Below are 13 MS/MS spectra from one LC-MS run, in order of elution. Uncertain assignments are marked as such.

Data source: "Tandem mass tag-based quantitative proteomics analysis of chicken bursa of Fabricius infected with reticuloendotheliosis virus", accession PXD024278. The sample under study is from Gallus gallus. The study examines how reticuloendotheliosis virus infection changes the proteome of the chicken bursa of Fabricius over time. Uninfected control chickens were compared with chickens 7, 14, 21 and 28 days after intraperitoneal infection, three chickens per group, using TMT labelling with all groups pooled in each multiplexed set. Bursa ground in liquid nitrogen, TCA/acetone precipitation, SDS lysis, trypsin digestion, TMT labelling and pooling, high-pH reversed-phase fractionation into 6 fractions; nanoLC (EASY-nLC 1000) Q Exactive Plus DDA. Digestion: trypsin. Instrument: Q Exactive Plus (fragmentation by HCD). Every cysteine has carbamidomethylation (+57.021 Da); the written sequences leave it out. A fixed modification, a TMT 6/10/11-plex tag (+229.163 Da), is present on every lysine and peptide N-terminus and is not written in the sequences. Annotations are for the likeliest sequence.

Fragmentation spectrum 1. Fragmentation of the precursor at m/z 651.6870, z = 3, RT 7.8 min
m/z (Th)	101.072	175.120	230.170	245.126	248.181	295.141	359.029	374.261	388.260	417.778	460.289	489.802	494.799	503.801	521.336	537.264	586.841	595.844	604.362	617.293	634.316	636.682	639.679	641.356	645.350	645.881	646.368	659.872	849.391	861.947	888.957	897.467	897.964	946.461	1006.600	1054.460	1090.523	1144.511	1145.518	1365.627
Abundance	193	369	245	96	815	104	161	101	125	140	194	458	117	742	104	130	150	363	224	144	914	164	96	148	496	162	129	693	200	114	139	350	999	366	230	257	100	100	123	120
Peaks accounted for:
m/z 175.120: y1+ +R
m/z 537.264: y5+
m/z 634.316: y6+ +P
m/z 946.461: y9+ +PSQ
m/z 1090.523: y11+ +GS
m/z 1365.627: y14+ +TSS
m/z 388.260: b3++ +KTS
m/z 460.289: b5++ +SG
m/z 1006.600: b6+ +S
m/z 503.801: b6++
m/z 595.844: b8++ +PS
m/z 659.872: b9++ +Q
m/z 245.126: y2-NH3+
m/z 617.293: y6-NH3+
m/z 494.799: b6-H2O++
m/z 586.841: b8-H2O++
m/z 645.350: precursor-H2O+++
m/z 101.072: immonium Q
m/z 230.170: cleaved tag
Best hit: KTSSGSPSQPSTSSR picked at isotope +1
Probability correct: 99%
Chemical formula: C74[13C]8H140N22[15N]2O30 | Calculated mass: 1951.0376 Da | Intensity explained: 53% | Species: Gallus gallus

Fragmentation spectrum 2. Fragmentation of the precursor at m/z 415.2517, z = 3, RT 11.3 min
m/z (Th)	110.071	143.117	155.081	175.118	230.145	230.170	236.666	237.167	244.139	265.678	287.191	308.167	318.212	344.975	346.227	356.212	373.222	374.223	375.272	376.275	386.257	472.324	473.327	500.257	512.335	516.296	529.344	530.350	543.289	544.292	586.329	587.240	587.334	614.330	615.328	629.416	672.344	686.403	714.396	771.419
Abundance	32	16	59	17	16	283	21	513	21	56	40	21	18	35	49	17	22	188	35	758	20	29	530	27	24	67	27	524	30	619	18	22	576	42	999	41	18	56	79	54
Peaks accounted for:
m/z 376.275: y1+ +K
m/z 473.327: y2+ +P
m/z 237.167: y2++
m/z 530.350: y3+ +G
m/z 265.678: y3++
m/z 629.416: y4+ +V
m/z 287.191: b1+ +G
m/z 374.223: b2+ +S
m/z 544.292: b4+ +P[+15.9949]G
m/z 615.328: b5+ +A
m/z 714.396: b6+ +V
m/z 771.419: b7+ +G
m/z 512.335: y3-H2O+
m/z 356.212: b2-H2O+
m/z 346.227: a2+
m/z 516.296: a4+
m/z 587.334: a5+
m/z 686.403: a6+
m/z 155.081: int(GP)
m/z 230.170: cleaved tag
Best hit: GSP[+15.9949]GAVGPK
Probability correct: 75%
Competing matches: something unlisted - 25%

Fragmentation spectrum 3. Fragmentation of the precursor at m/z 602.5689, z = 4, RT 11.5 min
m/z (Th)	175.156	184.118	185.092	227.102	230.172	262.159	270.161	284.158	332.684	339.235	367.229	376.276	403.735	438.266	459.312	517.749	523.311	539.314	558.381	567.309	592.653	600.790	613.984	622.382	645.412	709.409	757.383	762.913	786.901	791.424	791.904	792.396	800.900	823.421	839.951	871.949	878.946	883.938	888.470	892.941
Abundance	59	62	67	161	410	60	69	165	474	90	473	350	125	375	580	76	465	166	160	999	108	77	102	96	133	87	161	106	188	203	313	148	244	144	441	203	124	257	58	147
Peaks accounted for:
m/z 376.276: y1+ +K
m/z 523.311: y2+ +M[+15.9949]
m/z 262.159: y2++
m/z 622.382: y3+ +V
m/z 709.409: y4+ +S
m/z 403.735: y5++ +P
m/z 823.421: y13++
m/z 871.949: y14++ +P
m/z 613.984: y15+++ +P
m/z 367.229: b1+ +H
m/z 184.118: b1++
m/z 438.266: b2+ +A
m/z 567.309: b3+ +E
m/z 284.158: b3++
m/z 332.684: b4++ +P
m/z 757.383: b12++
m/z 800.900: b13++ +S
m/z 892.941: b15++ +PS
m/z 459.312: y2-CH4SO+
m/z 558.381: y3-CH4SO+
m/z 645.412: y4-CH4SO+
m/z 791.424: y13-CH4SO++
m/z 839.951: y14-CH4SO++
m/z 883.938: b15-H2O++
m/z 339.235: a1+
m/z 539.314: a3+
m/z 185.092: int(PS)
m/z 227.102: int(EP)
m/z 230.172: cleaved tag
Best hit: HAEPPGPERPSESPSVM[+15.9949]K picked at isotope +1
Probability correct: 99%
Chemical formula: C98[13C]8H170N26[15N]2O33S | Calculated mass: 2405.2415 Da | Intensity explained: 85%

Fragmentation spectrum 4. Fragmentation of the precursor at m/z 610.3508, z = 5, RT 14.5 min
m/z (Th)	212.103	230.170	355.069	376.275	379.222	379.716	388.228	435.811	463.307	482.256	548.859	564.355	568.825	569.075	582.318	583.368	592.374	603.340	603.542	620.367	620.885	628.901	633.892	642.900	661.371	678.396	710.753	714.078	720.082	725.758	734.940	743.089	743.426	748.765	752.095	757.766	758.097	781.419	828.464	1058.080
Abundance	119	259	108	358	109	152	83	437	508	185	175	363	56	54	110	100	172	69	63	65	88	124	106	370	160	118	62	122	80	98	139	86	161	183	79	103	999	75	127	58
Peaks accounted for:
m/z 376.275: y1+ +K
m/z 463.307: y2+ +S
m/z 564.355: y3+ +T
m/z 678.396: y4+ +N
m/z 388.228: y5++ +P
m/z 435.811: b4++
m/z 548.859: b6++ +PE
m/z 592.374: b7++ +S
m/z 642.900: b8++ +T
m/z 734.940: b10++ +PS
m/z 620.367: b13+++ +PHR
m/z 720.082: b16+++ +PTT
m/z 758.097: b17+++ +N
m/z 828.464: b19+++ +PN
m/z 661.371: y4-NH3+
m/z 379.222: y5-H2O++
m/z 379.716: y5-NH3++
m/z 781.419: y12-NH3++
m/z 583.368: b7-H2O++
m/z 633.892: b8-H2O++
m/z 212.103: int(NP)
m/z 230.170: cleaved tag
Best hit: LGIKPESTPSPHRPTTNPNTSK picked at isotope +1
Probability correct: 98%
Chemical formula: C125[13C]12H227N34[15N]3O40 | Calculated mass: 3045.7180 Da | Intensity explained: 74% | Species: Gallus gallus

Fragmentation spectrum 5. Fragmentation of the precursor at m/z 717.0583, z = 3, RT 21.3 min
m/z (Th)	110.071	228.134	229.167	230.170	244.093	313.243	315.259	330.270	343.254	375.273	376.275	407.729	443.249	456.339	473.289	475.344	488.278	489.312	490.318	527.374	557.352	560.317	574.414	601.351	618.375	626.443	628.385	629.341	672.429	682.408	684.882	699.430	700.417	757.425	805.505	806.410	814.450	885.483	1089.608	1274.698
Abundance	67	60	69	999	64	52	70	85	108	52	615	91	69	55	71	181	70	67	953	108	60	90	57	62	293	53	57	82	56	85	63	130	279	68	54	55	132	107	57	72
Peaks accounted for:
m/z 376.275: y1+ +K
m/z 475.344: y2+ +V
m/z 574.414: y3+ +V
m/z 805.505: y6+ +SGS
m/z 557.352: b3+ +VLD
m/z 628.385: b4+ +A
m/z 757.425: b5+ +E
m/z 814.450: b6+ +G
m/z 885.483: b7+ +A
m/z 244.093: int(AGD)
m/z 230.170: cleaved tag
Best hit: VLDAEGAAGDAGSSGSVVK picked at isotope +1
Probability correct: 99%
Chemical formula: C85[13C]8H156N22[15N]2O33 | Calculated mass: 2147.1476 Da | Intensity explained: 41% | Species: Gallus gallus

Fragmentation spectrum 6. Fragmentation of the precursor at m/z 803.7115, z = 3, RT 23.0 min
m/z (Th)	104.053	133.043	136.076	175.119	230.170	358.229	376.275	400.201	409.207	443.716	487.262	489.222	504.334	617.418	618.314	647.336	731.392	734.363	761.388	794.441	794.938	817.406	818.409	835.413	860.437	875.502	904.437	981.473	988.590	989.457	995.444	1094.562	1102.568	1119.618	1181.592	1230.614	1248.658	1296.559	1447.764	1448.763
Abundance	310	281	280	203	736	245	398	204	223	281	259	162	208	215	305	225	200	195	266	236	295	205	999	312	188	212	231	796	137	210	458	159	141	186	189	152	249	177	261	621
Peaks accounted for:
m/z 175.119: y1+ +R
m/z 761.388: y7+
m/z 818.409: y8+ +G
m/z 981.473: y9+ +Y
m/z 1094.562: y10+ +L
m/z 1181.592: y11+ +S
m/z 647.336: b4+
m/z 734.363: b5+ +S
m/z 835.413: b6+ +T
m/z 995.444: b7+ +C
m/z 817.406: b6-H2O+
m/z 1296.559: b10-H2O+
m/z 104.053: immonium M
m/z 133.043: immonium C(cam)
m/z 136.076: immonium Y
m/z 230.170: cleaved tag
Best hit: GLSCSTCMTSLYGGTNNLSR picked at isotope +1
Probability correct: 99%
Chemical formula: C94[13C]4H163N28[15N]O35S3 | Calculated mass: 2407.1133 Da | Intensity explained: 50%

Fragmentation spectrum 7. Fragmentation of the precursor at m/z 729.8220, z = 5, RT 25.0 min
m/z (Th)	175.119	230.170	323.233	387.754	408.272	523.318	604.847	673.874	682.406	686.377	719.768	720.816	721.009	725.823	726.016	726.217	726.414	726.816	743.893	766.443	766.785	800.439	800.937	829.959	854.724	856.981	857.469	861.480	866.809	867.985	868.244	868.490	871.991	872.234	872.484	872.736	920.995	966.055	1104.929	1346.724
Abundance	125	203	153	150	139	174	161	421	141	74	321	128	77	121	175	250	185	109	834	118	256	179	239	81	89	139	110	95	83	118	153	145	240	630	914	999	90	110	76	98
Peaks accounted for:
m/z 175.119: y1+ +R
m/z 323.233: y3++ +IK
m/z 387.754: y4++ +E
m/z 1346.724: y10+
m/z 673.874: y10++
m/z 966.055: y13++ +QVK
m/z 719.768: y15+++ +IL
m/z 866.809: y18+++ +YYD
m/z 408.272: b3++ +VKE
m/z 523.318: b5++ +TE
m/z 604.847: b6++ +Y
m/z 686.377: b7++ +Y
m/z 743.893: b8++ +D
m/z 800.439: b9++ +I
m/z 856.981: b10++ +L
m/z 920.995: b11++ +Q
m/z 766.443: b13+++ +VK
m/z 725.823: precursor-H2O^5
m/z 726.016: precursor-NH3^5
m/z 230.170: cleaved tag
m/z 726.217: precursor-NH3^5 M+1
m/z 726.414: precursor-NH3^5 M+2
m/z 800.937: b9++ M+1
Best hit: VKETEYYDILQVKPTASSEEIKR picked at isotope +2
Probability correct: 99%
Chemical formula: C153[13C]16H276N34[15N]4O49 | Calculated mass: 3642.0692 Da | Intensity explained: 51% | Species: Gallus gallus

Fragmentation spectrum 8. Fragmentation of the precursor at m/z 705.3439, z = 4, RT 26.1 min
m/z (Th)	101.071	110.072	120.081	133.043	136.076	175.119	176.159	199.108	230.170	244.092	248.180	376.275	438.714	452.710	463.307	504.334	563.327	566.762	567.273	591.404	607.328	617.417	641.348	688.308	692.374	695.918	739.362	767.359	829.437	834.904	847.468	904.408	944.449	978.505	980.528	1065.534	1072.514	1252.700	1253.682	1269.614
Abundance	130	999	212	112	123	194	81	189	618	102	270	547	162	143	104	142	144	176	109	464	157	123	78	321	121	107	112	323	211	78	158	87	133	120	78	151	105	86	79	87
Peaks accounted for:
m/z 175.119: y1+ +R
m/z 563.327: y4+ +FQI
m/z 692.374: y5+ +E
m/z 829.437: y6+ +H
m/z 944.449: y7+ +D
m/z 1072.514: y8+ +Q
m/z 607.328: b3+ +ETF
m/z 767.359: b4+ +C
m/z 904.408: b5+ +H
m/z 452.710: b5++
m/z 566.762: b7++ +LD
m/z 688.308: b9++ +QD
m/z 834.904: y14-NH3++
m/z 739.362: a4+
m/z 244.092: int(DQ)
m/z 101.071: immonium Q
m/z 110.072: immonium H
m/z 120.081: immonium F
m/z 133.043: immonium C(cam)
m/z 230.170: cleaved tag
Best hit: ETFCHLDQDISGLQDHEFQIR picked at isotope +1
Probability correct: 99%
Chemical formula: C119[13C]4H186N33[15N]O40S | Calculated mass: 2816.3391 Da | Intensity explained: 58% | Species: Gallus gallus

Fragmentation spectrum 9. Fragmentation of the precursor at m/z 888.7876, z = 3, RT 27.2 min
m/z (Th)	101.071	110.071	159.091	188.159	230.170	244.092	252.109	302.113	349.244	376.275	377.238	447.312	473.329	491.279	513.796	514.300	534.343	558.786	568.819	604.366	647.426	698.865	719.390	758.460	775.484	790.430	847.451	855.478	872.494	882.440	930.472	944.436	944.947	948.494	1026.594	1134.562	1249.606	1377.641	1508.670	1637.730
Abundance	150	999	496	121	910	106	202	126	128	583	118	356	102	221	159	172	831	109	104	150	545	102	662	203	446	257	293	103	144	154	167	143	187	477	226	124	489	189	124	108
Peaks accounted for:
m/z 376.275: y1+ +K
m/z 447.312: y2+ +A
m/z 534.343: y3+ +S
m/z 647.426: y4+ +L
m/z 775.484: y5+ +Q
m/z 1026.594: y7+ +HN
m/z 513.796: y7++
m/z 377.238: b1+ +F
m/z 491.279: b2+ +N
m/z 604.366: b3+ +L
m/z 719.390: b4+ +D
m/z 790.430: b5+ +A
m/z 847.451: b6+ +G
m/z 948.494: b7+ +T
m/z 1134.562: b8+ +W
m/z 1249.606: b9+ +D
m/z 1377.641: b10+ +Q
m/z 944.436: b14++
m/z 758.460: y5-NH3+
m/z 872.494: y6-NH3+
m/z 568.819: y8-H2O++
m/z 698.865: y10-NH3++
m/z 930.472: b7-H2O+
m/z 349.244: a1+
m/z 882.440: precursor-NH3+++
m/z 244.092: int(DQ)
m/z 252.109: int(HN)
m/z 302.113: int(WD)
m/z 101.071: immonium Q
m/z 110.071: immonium H
m/z 159.091: immonium W
m/z 230.170: cleaved tag
m/z 514.300: y7++ M+1
Best hit: FNLDAGTWDQMQHNQLSAK picked at isotope +2
Probability correct: 99%
Chemical formula: C111[13C]8H182N30[15N]2O35S | Calculated mass: 2661.3375 Da | Intensity explained: 92%

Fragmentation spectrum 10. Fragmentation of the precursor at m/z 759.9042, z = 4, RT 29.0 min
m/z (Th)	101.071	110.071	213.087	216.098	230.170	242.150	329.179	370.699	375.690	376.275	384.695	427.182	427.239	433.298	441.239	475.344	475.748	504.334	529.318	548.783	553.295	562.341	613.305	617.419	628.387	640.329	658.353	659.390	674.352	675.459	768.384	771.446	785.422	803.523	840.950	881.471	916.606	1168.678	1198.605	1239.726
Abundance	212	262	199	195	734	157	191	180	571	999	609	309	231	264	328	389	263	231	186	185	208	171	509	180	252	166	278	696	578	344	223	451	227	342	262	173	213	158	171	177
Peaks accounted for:
m/z 376.275: y1+ +K
m/z 475.344: y2+ +V
m/z 675.459: y4+ +SL
m/z 803.523: y5+ +Q
m/z 916.606: y6+ +I
m/z 1168.678: y8+ +DH
m/z 1239.726: y9+ +A
m/z 553.295: b3+ +EGH
m/z 640.329: b4+ +S
m/z 768.384: b5+ +Q
m/z 384.695: b5++
m/z 881.471: b6+ +I
m/z 441.239: b6++
m/z 548.783: b8++ +SQ
m/z 613.305: b9++ +E
m/z 840.950: y13-NH3++
m/z 375.690: b5-H2O++
m/z 475.748: b7-H2O++
m/z 216.098: int(SQ)
m/z 242.150: int(QI)
m/z 101.071: immonium Q
m/z 110.071: immonium H
m/z 230.170: cleaved tag
Best hit: EGHSQISQEIQCAVADHIQSLVK picked at isotope +1
Probability correct: 98%
Chemical formula: C124[13C]8H217N35[15N]2O42S | Calculated mass: 3034.5912 Da | Intensity explained: 62% | Species: Gallus gallus

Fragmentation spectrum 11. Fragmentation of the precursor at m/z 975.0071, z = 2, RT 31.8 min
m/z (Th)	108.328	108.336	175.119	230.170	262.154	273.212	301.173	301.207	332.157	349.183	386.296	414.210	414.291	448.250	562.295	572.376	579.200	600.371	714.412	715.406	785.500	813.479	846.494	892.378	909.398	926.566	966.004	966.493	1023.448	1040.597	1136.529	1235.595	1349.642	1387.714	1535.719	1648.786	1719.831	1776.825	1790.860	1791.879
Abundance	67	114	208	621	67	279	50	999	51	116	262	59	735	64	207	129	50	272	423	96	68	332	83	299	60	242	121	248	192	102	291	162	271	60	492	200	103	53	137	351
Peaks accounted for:
m/z 175.119: y1+ +R
m/z 262.154: y2+ +S
m/z 349.183: y3+ +S
m/z 448.250: y4+ +V
m/z 562.295: y5+ +N
m/z 909.398: y7+ +W[+31.9898]E
m/z 1023.448: y8+ +N
m/z 1136.529: y9+ +I
m/z 1235.595: y10+ +V
m/z 1349.642: y11+ +N
m/z 1535.719: y12+ +W
m/z 1648.786: y13+ +I
m/z 301.207: b1+ +A
m/z 414.291: b2+ +I
m/z 600.371: b3+ +W
m/z 714.412: b4+ +N
m/z 813.479: b5+ +V
m/z 926.566: b6+ +I
m/z 1040.597: b7+ +N
m/z 1387.714: b9+ +W[+31.9898]E
m/z 332.157: y3-NH3+
m/z 892.378: y7-NH3+
m/z 273.212: a1+
m/z 386.296: a2+
m/z 572.376: a3+
m/z 966.004: precursor-H2O++
m/z 966.493: precursor-NH3++
m/z 414.210: int(IWN)
m/z 230.170: cleaved tag
Best hit: AIWNVINW[+31.9898]ENVSSR
Probability correct: 90%
Chemical formula: C84[13C]4H134N23[15N]O26 | Calculated mass: 1948.0006 Da | Intensity explained: 87% | Species: Gallus gallus

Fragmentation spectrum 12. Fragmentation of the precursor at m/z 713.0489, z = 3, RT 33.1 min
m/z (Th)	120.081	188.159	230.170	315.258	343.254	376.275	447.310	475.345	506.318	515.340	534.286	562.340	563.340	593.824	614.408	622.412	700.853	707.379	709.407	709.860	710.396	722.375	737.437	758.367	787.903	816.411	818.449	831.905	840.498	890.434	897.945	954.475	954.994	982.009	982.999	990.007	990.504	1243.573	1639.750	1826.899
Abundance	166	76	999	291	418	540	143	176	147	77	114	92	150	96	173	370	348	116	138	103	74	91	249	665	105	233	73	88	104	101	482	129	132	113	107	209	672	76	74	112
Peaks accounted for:
m/z 376.275: y1+ +K
m/z 475.345: y2+ +V
m/z 622.412: y3+ +F
m/z 737.437: y4+ +D
m/z 787.903: y12++
m/z 816.411: y13++ +G
m/z 897.945: y14++ +Y
m/z 343.254: b1+ +L
m/z 506.318: b2+ +Y
m/z 563.340: b3+ +G
m/z 818.449: b6+ +PAS
m/z 315.258: a1+
m/z 707.379: precursor-NH3+++
m/z 120.081: immonium F
m/z 230.170: cleaved tag
Best hit: LYGPASINFADDFVK and a sodium ion in place of a proton (+21.982 Da), position not fixed by the fragments
Probability correct: 90%
Species: Gallus gallus

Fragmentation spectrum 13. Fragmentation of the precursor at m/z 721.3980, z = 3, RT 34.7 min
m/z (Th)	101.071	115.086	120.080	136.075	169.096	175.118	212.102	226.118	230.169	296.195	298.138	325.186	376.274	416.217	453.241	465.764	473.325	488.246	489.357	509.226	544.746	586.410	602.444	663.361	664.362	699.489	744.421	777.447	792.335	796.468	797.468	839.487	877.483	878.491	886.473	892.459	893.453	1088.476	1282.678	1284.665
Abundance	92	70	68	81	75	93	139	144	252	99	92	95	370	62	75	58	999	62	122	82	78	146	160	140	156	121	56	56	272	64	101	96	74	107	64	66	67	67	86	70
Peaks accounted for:
m/z 376.274: y1+ +K
m/z 489.357: y2+ +L
m/z 602.444: y3+ +I
m/z 792.335: b5+
m/z 1088.476: b8+ +PQA
m/z 101.071: immonium Q
m/z 230.169: cleaved tag
Best hit: ACTDDPQAIMNIILK picked at isotope +1
Probability correct: 90%
Chemical formula: C88[13C]8H163N21[15N]2O28S2 | Calculated mass: 2160.1688 Da | Intensity explained: 26% | Species: Gallus gallus